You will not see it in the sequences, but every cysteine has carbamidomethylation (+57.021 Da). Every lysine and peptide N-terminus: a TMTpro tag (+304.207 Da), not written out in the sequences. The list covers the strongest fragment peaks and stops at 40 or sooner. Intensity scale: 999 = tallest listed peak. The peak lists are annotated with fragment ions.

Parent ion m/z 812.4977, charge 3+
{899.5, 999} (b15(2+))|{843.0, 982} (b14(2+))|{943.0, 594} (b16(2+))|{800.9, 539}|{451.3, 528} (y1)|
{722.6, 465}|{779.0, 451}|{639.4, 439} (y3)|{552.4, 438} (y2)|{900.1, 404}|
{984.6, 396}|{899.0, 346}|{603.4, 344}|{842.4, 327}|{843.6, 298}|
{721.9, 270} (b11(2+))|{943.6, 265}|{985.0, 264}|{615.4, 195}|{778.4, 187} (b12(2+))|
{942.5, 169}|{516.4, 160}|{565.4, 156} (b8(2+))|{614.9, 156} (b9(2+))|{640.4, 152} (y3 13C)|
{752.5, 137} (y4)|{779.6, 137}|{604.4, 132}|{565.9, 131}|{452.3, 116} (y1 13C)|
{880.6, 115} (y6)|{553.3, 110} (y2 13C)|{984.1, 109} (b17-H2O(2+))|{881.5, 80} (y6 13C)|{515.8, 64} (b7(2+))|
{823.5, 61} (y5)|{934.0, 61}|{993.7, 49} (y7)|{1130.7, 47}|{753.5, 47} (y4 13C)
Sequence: SQVNIIAVVDVIGALSTK (high)
Share of listed intensity explained: 53% | Cleavages seen: 10 of 17 | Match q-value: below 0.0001 | From protein: Uncharacterized protein (KY5_6406c, A0A291QIV9) | Location: 8-25 | Taxon: Streptomyces formicae

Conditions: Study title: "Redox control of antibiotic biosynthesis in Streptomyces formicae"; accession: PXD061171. Sample: Streptomyces formicae. Sample conditions: material: whole-cell biomass; medium: SFM agar; time: 5 days growth. Protein cleavage by trypsin. The instrument in this experiment was Orbitrap Eclipse; ions were fragmented by CID. The fragment scans are low resolution (about ±0.5 m/z).